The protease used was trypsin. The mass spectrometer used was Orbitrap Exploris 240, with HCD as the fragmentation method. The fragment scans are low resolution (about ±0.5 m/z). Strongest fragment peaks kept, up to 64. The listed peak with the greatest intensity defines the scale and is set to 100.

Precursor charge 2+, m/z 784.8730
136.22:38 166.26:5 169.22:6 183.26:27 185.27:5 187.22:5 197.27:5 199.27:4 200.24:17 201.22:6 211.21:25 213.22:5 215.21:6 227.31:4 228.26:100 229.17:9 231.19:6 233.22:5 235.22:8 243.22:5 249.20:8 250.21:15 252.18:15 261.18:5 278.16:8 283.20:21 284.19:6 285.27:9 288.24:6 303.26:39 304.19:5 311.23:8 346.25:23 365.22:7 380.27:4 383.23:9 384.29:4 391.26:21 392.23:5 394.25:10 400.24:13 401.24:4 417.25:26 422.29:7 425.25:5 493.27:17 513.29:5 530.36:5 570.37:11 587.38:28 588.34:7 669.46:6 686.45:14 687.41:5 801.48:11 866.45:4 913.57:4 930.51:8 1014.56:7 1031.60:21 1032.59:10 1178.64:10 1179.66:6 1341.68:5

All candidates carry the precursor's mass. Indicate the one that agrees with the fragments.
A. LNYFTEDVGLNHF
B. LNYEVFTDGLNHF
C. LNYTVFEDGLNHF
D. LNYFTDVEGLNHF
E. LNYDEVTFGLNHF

LNYFTEDVGLNHF, labeled A.

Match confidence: confident, 99%
Peak assignments:
136.22 → immonium Y
166.26 → y1
200.24 → a2
211.21 → b2-NH3
228.26 → b2
285.27 → y2-H2O
303.26 → y2
391.26 → b3
392.23 → b3 iso1
400.24 → y3-NH3
417.25 → y3
513.29 → y4-NH3
530.36 → y4
570.37 → y5-NH3
587.38 → y5
588.34 → y5 iso1
669.46 → y6-NH3
686.45 → y6
687.41 → y6 iso1
801.48 → y7
866.45 → b7-NH3
913.57 → y8-NH3
930.51 → y8
1014.56 → y9-NH3
1031.60 → y9
1032.59 → y9 iso1
1178.64 → y10
1179.66 → y10 iso1
1341.68 → y11